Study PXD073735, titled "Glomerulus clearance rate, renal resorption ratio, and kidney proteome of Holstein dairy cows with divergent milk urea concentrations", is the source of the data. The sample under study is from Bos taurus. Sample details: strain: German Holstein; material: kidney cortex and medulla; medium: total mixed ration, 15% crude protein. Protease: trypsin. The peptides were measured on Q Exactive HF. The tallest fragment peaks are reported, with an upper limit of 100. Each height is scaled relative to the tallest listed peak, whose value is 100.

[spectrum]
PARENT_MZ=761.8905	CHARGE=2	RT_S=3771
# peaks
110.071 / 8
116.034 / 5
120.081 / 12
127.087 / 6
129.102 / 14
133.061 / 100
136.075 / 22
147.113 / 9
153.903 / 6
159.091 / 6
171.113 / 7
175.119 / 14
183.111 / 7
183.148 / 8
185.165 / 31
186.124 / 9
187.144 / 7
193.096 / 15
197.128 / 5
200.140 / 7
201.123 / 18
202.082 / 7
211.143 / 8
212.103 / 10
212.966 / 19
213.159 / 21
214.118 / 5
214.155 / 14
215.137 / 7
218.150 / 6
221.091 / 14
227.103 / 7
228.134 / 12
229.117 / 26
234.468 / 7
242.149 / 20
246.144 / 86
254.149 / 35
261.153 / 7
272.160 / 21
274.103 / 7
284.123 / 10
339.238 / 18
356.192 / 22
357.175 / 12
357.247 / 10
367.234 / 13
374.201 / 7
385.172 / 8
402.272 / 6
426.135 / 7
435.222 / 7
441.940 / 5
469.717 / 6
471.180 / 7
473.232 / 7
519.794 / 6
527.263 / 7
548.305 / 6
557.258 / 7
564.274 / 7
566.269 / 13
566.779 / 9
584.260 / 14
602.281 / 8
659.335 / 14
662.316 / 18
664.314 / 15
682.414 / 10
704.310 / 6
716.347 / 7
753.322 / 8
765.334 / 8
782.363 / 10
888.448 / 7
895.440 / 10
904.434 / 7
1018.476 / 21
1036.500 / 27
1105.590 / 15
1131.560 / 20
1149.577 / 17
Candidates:
#1 IGTIYEGTSNIQLN [99%]
Modified residues: none
Elemental formula: C66H107N17O24
Monoisotopic mass: 1521.7675 Da
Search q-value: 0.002
Protein's organism: Bos taurus
Observed mass: 1521.766 Da
Peak labels: 116.034: y1-17 | 133.061: y1 | 136.075: Y immonium | 171.113: b2 | 187.144: internal TI-28 | 197.128: internal TI-18 | 202.082: internal SN | 214.155: internal IQ-28 | 215.137: internal TI | 228.134: y2-18 | 229.117: y2-17 | 242.149: internal IQ | 246.144: y2 | 254.149: b3-18 | 272.160: b3 | 356.192: y3-18 | 357.175: y3-17 | 367.234: b4-18 | 374.201: y3 | 435.222: internal GTIY | 548.305: b5 | 659.335: b6-18 | 904.434: b9-18 | 1018.476: b10-18 | 1036.500: b10 | 1131.560: b11-18 | 1149.577: b11